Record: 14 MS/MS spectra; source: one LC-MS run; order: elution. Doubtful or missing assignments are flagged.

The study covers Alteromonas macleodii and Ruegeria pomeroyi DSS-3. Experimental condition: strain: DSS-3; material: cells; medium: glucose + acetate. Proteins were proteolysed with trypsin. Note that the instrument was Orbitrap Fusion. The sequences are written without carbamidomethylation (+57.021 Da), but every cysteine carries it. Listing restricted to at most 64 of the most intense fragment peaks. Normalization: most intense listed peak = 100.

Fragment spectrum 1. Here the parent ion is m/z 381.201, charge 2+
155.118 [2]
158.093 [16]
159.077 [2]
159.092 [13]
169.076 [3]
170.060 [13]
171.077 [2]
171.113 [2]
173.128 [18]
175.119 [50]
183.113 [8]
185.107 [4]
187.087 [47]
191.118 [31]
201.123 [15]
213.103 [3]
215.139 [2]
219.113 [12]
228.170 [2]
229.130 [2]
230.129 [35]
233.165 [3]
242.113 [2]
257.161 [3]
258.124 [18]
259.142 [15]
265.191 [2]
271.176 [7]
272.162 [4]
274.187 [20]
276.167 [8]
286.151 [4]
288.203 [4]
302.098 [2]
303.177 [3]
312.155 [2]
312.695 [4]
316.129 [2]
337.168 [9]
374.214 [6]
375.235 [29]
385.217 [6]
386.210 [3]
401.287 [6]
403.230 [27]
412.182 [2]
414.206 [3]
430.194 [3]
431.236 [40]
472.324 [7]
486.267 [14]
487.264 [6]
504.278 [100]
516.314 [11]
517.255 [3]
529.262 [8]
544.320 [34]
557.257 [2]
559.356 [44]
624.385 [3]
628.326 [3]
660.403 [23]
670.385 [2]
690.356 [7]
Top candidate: IGMGDLR
ID confidence: uncertain
Neutral mass: 760.387 Da
Explained peaks:
155.118 [2] unassigned
158.093 [16] y1-NH3
159.077 [2] unassigned
159.092 [13] unassigned
169.076 [3] unassigned
170.060 [13] unassigned
171.077 [2] unassigned
171.113 [2] b2
173.128 [18] unassigned
175.119 [50] y1
183.113 [8] unassigned
185.107 [4] unassigned
187.087 [47] unassigned
191.118 [31] unassigned
201.123 [15] unassigned
213.103 [3] unassigned
215.139 [2] unassigned
219.113 [12] unassigned
228.170 [2] unassigned
229.130 [2] unassigned
230.129 [35] unassigned
233.165 [3] unassigned
242.113 [2] unassigned
257.161 [3] unassigned
258.124 [18] unassigned
259.142 [15] unassigned
265.191 [2] unassigned
271.176 [7] y2-NH3
272.162 [4] unassigned
274.187 [20] unassigned
276.167 [8] unassigned
286.151 [4] unassigned
288.203 [4] y2
302.098 [2] unassigned
303.177 [3] unassigned
312.155 [2] unassigned
312.695 [4] unassigned
316.129 [2] unassigned
337.168 [9] unassigned
374.214 [6] unassigned
375.235 [29] unassigned
385.217 [6] y3-H2O
386.210 [3] y3-NH3
401.287 [6] unassigned
403.230 [27] y3
412.182 [2] unassigned
414.206 [3] unassigned
430.194 [3] unassigned
431.236 [40] unassigned
472.324 [7] unassigned
486.267 [14] unassigned
487.264 [6] unassigned
504.278 [100] unassigned
516.314 [11] unassigned
517.255 [3] unassigned
529.262 [8] unassigned
544.320 [34] unassigned
557.257 [2] unassigned
559.356 [44] unassigned
624.385 [3] unassigned
628.326 [3] unassigned
660.403 [23] unassigned
670.385 [2] unassigned
690.356 [7] unassigned
Probably co-isolated: AFLGAGAR, charge 2, m/z 381.72; its peaks: 219.113 [b2], 303.177 [y3], 374.214 [y4], 431.236 [y5], 544.320 [y6]

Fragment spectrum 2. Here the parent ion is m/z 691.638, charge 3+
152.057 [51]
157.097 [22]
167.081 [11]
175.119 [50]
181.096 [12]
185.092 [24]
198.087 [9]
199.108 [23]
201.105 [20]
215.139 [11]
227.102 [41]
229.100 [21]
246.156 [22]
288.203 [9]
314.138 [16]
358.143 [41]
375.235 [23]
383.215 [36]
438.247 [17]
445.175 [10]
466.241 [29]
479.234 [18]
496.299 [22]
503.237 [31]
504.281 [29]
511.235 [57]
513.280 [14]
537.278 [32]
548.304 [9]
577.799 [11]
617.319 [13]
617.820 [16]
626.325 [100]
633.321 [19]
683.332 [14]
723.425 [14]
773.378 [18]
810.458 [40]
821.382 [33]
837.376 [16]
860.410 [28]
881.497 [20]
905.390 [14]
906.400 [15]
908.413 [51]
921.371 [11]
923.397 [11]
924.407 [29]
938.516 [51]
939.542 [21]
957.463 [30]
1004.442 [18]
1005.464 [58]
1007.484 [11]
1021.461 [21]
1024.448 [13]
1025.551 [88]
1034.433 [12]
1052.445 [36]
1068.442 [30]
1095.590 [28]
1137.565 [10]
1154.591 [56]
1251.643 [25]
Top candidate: none found
Neutral mass: 2071.892 Da
Several fragments fit a peptide of similar m/z: MPESGASNLLHAR, charge 2, m/z 691.85; its peaks: 175.119 [y1], 229.100 [b2], 246.156 [y2], 358.143 [b3], 383.215 [y3], 445.175 [b4], 496.299 [y4], 723.425 [y6], 810.458 [y7], 881.497 [y8], 938.516 [y9], 1025.551 [y10], 1154.591 [y11], 1251.643 [y12]

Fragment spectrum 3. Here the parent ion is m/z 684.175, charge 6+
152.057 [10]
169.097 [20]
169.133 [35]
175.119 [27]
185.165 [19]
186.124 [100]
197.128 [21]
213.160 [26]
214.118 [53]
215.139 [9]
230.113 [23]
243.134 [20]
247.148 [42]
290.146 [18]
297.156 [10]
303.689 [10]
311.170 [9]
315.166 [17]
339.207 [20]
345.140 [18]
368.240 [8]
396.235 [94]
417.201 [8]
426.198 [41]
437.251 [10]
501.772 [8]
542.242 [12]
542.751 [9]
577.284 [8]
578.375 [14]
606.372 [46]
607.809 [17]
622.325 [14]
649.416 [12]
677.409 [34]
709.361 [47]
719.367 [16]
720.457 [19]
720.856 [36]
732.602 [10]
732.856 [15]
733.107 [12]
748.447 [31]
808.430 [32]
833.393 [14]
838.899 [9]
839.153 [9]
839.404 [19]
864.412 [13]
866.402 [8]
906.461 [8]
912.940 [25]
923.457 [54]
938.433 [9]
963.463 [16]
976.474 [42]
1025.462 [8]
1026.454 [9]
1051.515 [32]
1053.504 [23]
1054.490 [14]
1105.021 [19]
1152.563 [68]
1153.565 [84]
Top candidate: not identified
Neutral mass: 4099.006 Da
Several fragments fit a peptide of similar m/z: NVTQDVSNAYVR, charge 2, m/z 683.34; its peaks: 175.119 [y1], 214.118 [b2], 315.166 [b3], 437.251 [y3], 709.361 [y6], 808.430 [y7], 923.457 [y8], 1051.515 [y9], 1152.563 [y10]

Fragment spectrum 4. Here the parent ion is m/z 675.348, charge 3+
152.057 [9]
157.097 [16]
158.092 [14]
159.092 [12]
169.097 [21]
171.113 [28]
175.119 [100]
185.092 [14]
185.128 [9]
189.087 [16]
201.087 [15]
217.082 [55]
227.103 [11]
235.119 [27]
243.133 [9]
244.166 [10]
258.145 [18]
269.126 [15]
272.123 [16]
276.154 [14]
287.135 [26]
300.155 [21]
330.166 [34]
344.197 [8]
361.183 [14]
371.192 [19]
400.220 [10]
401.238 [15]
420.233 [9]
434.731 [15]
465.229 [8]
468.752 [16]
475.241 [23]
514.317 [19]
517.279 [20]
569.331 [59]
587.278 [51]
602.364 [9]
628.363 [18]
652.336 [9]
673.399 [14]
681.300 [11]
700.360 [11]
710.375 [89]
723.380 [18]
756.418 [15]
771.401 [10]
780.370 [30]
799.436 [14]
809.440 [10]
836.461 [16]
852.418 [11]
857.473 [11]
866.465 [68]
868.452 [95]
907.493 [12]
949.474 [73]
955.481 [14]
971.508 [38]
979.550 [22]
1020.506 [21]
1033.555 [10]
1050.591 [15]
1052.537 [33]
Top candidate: unidentified
Neutral mass: 2023.022 Da
Several fragments fit a peptide of similar m/z: SDLPHMVPPVEK, charge 2, m/z 674.85; its peaks: 276.154 [y2], 569.331 [y5], 681.300 [b6], 780.370 [b7], 799.436 [y7], 1033.555 [y9]

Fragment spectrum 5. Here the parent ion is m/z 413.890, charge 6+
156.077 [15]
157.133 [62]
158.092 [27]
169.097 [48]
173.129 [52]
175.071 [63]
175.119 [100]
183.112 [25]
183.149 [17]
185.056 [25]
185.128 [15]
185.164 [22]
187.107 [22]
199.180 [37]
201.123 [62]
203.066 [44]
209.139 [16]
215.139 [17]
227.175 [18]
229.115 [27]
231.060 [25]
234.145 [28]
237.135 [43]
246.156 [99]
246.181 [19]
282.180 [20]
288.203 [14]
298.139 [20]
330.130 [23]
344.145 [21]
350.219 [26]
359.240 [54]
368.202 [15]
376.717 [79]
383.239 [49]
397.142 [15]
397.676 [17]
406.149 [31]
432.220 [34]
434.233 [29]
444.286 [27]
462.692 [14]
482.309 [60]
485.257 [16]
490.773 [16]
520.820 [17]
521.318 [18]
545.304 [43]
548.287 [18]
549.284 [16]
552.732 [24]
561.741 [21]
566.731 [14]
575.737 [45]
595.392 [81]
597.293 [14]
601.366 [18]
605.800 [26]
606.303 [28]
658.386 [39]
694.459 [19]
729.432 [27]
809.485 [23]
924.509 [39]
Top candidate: none found
Neutral mass: 2477.296 Da

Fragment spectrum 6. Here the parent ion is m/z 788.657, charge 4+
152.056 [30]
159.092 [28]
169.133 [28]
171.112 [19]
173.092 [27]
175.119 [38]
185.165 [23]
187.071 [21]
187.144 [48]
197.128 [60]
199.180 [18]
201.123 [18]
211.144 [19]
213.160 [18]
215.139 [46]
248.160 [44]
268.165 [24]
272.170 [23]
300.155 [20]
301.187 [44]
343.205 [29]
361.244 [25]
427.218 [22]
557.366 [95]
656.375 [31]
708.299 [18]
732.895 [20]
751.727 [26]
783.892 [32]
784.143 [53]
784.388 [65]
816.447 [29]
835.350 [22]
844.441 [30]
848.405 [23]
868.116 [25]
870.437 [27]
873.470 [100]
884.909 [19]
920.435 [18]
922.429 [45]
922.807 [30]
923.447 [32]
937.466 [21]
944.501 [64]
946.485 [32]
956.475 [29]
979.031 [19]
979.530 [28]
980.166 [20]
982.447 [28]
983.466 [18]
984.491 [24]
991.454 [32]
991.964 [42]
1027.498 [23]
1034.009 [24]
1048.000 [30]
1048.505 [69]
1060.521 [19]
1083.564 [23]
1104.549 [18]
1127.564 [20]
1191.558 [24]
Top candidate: no confident match
Neutral mass: 3150.599 Da

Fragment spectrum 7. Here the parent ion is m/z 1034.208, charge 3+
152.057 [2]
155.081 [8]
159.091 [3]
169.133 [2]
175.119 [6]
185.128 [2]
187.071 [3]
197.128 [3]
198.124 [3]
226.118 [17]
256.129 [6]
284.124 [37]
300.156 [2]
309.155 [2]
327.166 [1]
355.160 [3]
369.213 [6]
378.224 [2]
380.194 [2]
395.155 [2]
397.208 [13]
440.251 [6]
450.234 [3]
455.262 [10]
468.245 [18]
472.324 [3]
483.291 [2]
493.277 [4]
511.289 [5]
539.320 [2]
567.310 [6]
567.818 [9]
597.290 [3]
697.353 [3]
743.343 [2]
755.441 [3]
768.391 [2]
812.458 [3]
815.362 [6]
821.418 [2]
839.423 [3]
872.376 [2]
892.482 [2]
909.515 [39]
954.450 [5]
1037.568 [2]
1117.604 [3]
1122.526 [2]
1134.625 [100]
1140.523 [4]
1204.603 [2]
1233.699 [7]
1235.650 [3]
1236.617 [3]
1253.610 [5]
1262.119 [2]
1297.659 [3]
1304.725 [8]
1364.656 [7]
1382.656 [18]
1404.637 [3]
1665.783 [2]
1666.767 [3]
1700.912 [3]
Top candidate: no confident match
Neutral mass: 3099.602 Da

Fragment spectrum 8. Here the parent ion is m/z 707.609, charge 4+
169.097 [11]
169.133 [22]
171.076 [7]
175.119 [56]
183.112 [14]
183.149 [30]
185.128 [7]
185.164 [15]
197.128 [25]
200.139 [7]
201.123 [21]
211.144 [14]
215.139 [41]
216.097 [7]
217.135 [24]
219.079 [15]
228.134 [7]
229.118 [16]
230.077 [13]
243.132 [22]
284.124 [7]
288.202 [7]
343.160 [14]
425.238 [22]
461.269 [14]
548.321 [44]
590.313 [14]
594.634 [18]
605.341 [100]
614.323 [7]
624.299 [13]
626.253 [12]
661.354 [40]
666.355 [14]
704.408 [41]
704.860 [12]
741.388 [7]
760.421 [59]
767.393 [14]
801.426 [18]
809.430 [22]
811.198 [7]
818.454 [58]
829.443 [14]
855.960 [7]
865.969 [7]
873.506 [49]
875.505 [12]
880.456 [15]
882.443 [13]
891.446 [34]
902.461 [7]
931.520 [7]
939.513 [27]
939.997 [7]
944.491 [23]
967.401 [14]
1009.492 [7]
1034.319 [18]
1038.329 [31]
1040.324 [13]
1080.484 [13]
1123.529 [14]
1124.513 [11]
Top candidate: no confident match
Neutral mass: 2826.407 Da

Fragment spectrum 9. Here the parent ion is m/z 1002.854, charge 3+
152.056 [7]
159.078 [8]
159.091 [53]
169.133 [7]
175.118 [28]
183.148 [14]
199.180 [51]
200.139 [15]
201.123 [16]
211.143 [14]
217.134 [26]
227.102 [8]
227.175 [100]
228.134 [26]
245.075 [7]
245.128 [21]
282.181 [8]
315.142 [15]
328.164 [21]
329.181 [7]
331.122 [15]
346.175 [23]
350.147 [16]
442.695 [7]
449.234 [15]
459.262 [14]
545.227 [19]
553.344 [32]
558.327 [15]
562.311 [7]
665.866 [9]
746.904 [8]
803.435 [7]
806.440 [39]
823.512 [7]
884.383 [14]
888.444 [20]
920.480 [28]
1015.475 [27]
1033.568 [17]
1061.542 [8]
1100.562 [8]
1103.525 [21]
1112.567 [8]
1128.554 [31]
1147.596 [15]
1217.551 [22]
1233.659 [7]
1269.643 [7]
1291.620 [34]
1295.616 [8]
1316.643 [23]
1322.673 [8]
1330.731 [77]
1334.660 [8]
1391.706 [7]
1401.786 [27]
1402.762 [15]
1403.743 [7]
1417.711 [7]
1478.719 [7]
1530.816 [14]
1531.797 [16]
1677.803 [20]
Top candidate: no peptide assigned
Neutral mass: 3005.540 Da

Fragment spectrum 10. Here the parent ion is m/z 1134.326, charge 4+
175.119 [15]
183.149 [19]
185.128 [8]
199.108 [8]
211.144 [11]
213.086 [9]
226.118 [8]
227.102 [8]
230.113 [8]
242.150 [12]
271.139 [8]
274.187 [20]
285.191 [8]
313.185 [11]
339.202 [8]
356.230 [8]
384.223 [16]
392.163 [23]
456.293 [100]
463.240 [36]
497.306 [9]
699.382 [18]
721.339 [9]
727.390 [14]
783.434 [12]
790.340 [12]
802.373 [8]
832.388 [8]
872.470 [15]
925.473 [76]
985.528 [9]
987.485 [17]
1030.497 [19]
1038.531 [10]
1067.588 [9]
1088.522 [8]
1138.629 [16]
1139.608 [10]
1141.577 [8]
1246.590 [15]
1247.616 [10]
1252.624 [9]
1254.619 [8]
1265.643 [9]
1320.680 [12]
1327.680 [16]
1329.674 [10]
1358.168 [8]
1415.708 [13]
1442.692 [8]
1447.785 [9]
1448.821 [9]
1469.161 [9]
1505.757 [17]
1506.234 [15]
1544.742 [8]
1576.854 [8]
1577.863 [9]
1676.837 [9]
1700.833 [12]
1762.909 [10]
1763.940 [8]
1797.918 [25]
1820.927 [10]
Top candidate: none found
Neutral mass: 4533.275 Da

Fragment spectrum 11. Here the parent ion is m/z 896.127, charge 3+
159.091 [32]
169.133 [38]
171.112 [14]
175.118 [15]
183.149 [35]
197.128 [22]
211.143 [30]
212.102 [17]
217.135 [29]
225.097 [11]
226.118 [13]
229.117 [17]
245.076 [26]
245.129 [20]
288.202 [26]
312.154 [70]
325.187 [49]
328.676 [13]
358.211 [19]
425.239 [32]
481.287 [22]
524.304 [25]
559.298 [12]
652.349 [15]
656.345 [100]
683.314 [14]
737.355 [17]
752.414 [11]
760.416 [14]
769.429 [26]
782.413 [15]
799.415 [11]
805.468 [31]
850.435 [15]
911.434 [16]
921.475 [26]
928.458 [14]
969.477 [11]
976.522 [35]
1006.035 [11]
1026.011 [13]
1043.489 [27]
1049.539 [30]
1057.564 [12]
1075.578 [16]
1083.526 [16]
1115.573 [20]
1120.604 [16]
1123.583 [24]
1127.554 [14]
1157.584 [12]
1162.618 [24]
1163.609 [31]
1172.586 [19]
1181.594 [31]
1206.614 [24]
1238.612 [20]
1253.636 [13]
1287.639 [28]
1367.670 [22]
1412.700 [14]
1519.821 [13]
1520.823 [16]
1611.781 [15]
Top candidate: no confident match
Neutral mass: 2685.359 Da

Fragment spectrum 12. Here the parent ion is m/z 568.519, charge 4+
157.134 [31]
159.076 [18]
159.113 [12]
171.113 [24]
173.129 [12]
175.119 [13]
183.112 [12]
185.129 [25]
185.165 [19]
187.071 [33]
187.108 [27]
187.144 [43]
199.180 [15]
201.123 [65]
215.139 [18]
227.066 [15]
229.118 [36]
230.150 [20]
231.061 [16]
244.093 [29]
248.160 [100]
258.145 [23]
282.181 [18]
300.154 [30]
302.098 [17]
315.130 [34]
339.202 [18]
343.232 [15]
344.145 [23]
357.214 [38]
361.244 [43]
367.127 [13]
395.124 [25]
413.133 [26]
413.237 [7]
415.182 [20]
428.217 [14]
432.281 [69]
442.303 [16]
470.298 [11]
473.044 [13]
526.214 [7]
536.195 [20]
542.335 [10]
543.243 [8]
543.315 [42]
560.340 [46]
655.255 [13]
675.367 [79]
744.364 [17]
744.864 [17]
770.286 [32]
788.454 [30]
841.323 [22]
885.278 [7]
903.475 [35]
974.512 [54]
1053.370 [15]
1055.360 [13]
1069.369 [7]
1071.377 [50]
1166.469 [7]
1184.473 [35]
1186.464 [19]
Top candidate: unassigned
Neutral mass: 2270.047 Da

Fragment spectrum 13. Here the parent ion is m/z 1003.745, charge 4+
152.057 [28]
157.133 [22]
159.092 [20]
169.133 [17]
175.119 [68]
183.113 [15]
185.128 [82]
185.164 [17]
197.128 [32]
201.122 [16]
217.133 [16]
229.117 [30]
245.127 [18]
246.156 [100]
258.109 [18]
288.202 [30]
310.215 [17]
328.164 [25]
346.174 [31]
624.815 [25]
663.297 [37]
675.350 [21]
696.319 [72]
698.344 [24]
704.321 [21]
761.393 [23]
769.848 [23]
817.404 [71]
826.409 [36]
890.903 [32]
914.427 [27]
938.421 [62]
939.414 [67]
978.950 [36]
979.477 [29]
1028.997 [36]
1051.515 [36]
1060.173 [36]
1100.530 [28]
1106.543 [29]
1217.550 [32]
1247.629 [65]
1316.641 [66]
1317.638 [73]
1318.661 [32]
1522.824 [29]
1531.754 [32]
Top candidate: no confident match
Neutral mass: 4010.951 Da

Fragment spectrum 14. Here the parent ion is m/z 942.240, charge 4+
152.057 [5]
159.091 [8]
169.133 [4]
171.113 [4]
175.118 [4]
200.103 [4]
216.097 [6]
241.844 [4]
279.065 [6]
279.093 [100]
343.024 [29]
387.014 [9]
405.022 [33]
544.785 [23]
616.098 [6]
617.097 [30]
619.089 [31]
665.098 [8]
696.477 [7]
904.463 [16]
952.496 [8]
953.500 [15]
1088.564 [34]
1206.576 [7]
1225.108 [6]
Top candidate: unknown
Neutral mass: 3764.931 Da